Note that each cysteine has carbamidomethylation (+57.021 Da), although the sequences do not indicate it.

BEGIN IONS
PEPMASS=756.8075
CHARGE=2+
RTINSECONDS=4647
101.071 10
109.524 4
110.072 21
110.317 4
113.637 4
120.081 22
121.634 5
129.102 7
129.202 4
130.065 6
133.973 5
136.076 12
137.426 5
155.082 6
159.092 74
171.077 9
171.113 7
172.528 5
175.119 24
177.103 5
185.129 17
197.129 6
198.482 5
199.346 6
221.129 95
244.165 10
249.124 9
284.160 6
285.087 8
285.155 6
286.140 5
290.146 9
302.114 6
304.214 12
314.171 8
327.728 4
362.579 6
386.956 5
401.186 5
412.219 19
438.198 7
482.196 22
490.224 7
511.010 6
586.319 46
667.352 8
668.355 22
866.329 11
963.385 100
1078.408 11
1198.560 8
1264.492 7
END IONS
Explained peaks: 175.119 y1 | 290.146 y2 | 490.224 y4 | 866.329 y7 | 963.385 y8 | 482.196 y8++ | 1078.408 y9 | 1264.492 y10 | 249.124 b2 | 221.129 a2 | 302.114 internal WD | 120.081 immonium F | 159.092 immonium W
Best candidate: TFWDPSCEAEDR
Reliability: confident, 99%
PTMs: only the fixed ones; Chemical formula: C64H89N17O24S; Calculated monoisotopic mass: 1511.5987 Da; Bond coverage: 7 of 11; Source protein: Endoglin (ENG, P17813); Taxon: Homo sapiens; Measured neutral mass: 1511.600 Da; Specificity: one end was not made by the enzyme; Stretches of unproven order: T1-F2, S6-E8, A9-E10

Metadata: Origin (species): Homo sapiens. Label-free quantitative proteomics of microvessels isolated from human brain samples to measure drug-metabolizing enzymes, transporters and other proteins for use in physiologically based pharmacokinetic models. The samples are individual donor brains. Recorded for this sample: material: brain microvessels; extract: tryptic peptides (FASP). Digestion enzyme: trypsin. Run on Q Exactive HF, fragmented with HCD.